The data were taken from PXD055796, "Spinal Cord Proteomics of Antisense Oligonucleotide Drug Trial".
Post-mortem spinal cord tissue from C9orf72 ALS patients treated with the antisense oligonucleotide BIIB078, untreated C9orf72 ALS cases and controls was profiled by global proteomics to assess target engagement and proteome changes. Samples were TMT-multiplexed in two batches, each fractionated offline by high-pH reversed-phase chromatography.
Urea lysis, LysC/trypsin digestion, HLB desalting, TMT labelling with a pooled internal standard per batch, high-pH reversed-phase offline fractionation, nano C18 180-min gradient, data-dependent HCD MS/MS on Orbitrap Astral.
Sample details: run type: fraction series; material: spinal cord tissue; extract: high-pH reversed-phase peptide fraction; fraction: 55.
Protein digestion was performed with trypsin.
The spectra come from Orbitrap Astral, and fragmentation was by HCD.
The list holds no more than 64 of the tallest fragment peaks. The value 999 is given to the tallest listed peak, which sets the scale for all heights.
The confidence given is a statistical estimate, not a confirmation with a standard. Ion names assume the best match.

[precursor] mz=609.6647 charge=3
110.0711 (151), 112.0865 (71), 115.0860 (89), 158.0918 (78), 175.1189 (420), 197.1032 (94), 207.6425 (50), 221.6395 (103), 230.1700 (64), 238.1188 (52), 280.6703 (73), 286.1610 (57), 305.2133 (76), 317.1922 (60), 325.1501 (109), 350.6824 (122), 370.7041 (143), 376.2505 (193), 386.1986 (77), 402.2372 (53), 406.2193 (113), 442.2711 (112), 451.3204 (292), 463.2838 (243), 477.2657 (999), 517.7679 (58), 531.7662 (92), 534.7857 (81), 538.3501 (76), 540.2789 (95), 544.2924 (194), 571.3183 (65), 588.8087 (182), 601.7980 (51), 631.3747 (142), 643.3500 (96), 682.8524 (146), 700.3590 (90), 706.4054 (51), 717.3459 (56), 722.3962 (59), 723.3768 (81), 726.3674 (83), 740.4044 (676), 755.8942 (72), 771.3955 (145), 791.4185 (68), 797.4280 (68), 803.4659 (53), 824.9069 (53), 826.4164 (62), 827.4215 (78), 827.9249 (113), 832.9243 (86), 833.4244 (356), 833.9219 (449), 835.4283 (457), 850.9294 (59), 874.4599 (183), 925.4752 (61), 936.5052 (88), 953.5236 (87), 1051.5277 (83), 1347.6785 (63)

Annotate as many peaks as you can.
imm. R-NH3 = 112.09, y(1)-NH3 = 158.09, y(1) = 175.12, cleaved tag = 305.21, y(3) = 317.19, y(7)++ = 370.70, b(1) = 376.25, b(2) = 463.28, y(9)++ = 477.27, y(10)++ = 534.79, b(8)++ = 544.29, b(4) = 631.37, y(6) = 643.35, y(13)++ = 682.85, y(7)-H2O = 722.40, y(7)-NH3 = 723.38, y(14)++ = 726.37, y(7) = 740.40, b(12)++ = 755.89, b(13)++ = 791.42, b(6) = 874.46, y(9)-NH3 = 936.51, y(9) = 953.52, y(10)-NH3 = 1051.53, y(13)-NH3 = 1347.68

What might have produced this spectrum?
(tmtpro)-ASPAQDGRPPQTAAR (0.99)

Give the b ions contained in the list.
b1, b2, b4, b6, b8, b12 and b13.

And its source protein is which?
Microtubule-associated protein tau (MAPT, P10636), residues 237 to 251.

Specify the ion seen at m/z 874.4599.
Ion: b(6). m/z: 874.4599. Corresponds to the first 6 residues (ASPAQD), charge 1+.

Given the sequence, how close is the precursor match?
Taking 609.6646 as the calculated m/z, the error equals +0.2 ppm.